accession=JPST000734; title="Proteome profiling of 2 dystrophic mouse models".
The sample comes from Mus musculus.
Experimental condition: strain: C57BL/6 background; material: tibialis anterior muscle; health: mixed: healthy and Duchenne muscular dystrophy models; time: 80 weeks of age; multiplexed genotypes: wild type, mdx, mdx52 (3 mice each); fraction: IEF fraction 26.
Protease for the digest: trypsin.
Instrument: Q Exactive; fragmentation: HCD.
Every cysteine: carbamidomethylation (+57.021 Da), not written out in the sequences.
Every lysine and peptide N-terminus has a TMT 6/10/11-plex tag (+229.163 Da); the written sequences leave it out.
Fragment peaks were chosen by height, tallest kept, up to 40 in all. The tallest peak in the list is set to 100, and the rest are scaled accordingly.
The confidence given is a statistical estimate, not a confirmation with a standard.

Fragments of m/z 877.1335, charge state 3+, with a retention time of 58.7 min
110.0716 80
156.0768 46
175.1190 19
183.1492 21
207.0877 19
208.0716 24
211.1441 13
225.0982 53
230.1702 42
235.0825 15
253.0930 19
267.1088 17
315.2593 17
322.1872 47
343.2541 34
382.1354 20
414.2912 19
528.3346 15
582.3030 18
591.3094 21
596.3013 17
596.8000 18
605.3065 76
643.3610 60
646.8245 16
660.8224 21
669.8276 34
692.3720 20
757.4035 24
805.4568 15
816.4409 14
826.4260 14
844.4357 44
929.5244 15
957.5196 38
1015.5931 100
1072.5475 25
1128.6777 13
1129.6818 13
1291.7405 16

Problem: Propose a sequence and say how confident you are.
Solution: IANDNSLN[+0.9840]HEYLPILGLAEFR (confident)

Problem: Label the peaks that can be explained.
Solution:
  110.0716 H immonium
  175.1190 y1
  183.1492 internal LP-CO
  211.1441 internal LP
  225.0982 internal N[+0.9840]H-CO
  230.1702 tag ion
  253.0930 internal N[+0.9840]H
  267.1088 internal HE
  315.2593 a1
  322.1872 y2
  343.2541 b1
  382.1354 internal N[+0.9840]HE
  414.2912 b2
  528.3346 b3
  596.3013 b9-H2O²⁺
  596.8000 b9-H2O²⁺ iso1
  605.3065 b9²⁺
  643.3610 b4
  660.8224 b10-H2O²⁺
  669.8276 b10²⁺
  692.3720 y6
  757.4035 b5
  805.4568 y7
  816.4409 a6
  826.4260 b6-H2O
  844.4357 b6
  929.5244 a7
  957.5196 b7
  1015.5931 y9
  1072.5475 b8
  1128.6777 y10
  1129.6818 y10 iso1
  1291.7405 y11

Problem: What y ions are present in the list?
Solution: y1, y2, y6, y7, y9, y10 and y11.